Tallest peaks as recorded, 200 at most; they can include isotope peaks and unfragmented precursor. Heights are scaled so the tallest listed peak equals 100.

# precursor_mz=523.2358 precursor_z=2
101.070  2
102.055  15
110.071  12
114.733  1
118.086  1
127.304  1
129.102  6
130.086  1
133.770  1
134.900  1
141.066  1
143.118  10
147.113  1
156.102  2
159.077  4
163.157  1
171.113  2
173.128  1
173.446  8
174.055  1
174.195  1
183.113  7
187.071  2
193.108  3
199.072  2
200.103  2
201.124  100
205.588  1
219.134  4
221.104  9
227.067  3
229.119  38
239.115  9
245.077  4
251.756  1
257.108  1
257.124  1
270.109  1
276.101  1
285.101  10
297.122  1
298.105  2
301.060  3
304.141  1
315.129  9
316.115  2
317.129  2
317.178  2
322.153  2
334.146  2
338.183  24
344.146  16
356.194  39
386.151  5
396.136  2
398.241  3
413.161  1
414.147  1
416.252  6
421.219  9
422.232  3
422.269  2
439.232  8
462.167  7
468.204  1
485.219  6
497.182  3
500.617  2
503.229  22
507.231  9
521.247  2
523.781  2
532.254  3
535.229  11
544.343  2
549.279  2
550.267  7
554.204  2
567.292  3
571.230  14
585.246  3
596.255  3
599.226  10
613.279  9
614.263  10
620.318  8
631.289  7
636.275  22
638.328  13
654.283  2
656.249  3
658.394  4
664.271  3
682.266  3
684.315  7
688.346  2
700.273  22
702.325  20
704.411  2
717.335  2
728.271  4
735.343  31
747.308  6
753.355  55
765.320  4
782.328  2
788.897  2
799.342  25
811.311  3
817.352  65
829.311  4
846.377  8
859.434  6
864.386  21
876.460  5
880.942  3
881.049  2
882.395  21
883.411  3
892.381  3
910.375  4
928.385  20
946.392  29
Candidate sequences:
* VEDAQM[+15.9949]HTV, probability 0.99
PTMs: oxidation on M6
Molecular formula: C42H68N12O17S
Monoisotopic mass: 1044.4546 Da
Precursor error: +2.3 ppm
Intensity explained: 67%
Bond coverage: 8 of 8
Source protein: RanBP-type and C3HC4-type zinc finger-containing protein 1 (RBCK1, Q9BYM8)
Location: 61-69
Species: Homo sapiens
Neutral mass: 1044.457 Da
Assignments: 118.086: y1 | 219.134: y2 | 356.194: y3 | 503.229: y4 | 631.289: y5 | 702.325: y6 | 817.352: y7 | 946.392: y8 | 229.119: b2 | 344.146: b3 | 928.385: b8 | 338.183: y3-H2O | 439.232: y4-CH4SO | 485.219: y4-H2O | 567.292: y5-CH4SO | 613.279: y5-H2O | 614.263: y5-NH3 | 638.328: y6-CH4SO | 684.315: y6-H2O | 753.355: y7-CH4SO | 799.342: y7-H2O | 882.395: y8-CH4SO | 864.386: b8-CH4SO | 910.375: b8-H2O | 201.124: a2 | 159.077: internal DA-CO | 187.071: internal DA | 200.103: internal AQ | 221.104: internal HT-H2O | 227.067: internal ED-H2O | 239.115: internal HT | 245.077: internal ED | 257.108: internal M[+15.9949]H-CO | 276.101: internal QM[+15.9949] | 285.101: internal M[+15.9949]H | 298.105: internal EDA-H2O | 315.129: internal DAQ | 316.115: internal EDA | 386.151: internal M[+15.9949]HT | 413.161: internal QM[+15.9949]H | 462.167: internal DAQM[+15.9949] | 101.070: Q immonium | 102.055: E immonium | 110.071: H immonium

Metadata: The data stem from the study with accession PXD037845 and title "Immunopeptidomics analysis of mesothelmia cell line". Taxon: Homo sapiens. Digestion enzyme: none used. Note that the instrument was Orbitrap Fusion.